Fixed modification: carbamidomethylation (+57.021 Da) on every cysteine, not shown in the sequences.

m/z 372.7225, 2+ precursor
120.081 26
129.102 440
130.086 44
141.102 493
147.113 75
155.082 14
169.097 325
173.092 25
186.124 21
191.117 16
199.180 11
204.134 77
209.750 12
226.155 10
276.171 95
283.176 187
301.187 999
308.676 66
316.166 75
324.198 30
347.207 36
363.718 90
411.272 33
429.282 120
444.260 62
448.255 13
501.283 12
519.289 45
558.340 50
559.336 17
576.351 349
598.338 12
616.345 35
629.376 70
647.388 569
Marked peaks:
Imm-F	120.08
y1-H2O	129.10
y1-NH3	130.09
a2	141.10
y1	147.11
internal PG	155.08
b2	169.10
y2-H2O	186.12
y2	204.13
internal KP	226.16
internal FK	276.17
y3-H2O	283.18
y3	301.19
b3	316.17
y6 2+	324.20
internal AFK	347.21
precursor-H2O 2+	363.72
y4-H2O	411.27
y4	429.28
b4	444.26
y5	576.35
b6	598.34
y6	647.39
Sequence: PAFKPGK
Certainty: 99%
Modifications: none
Error: -3.4 ppm
Intensity explained: 92%
Measured neutral mass: 743.430 Da
Termini: one end was not made by the enzyme
Order not shown by the fragments: none

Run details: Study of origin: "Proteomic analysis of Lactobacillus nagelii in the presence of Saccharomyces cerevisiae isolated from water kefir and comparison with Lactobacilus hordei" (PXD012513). Sample conditions: organism: Liquorilactobacillus hordei; strain: TMW 1.1822; material: whole culture cells; treatment: none (single culture); time: 10 hour; medium: water kefir medium. The peptides result from digestion with trypsin. Spectra were acquired by HCD fragmentation; the instrument was Q Exactive HF.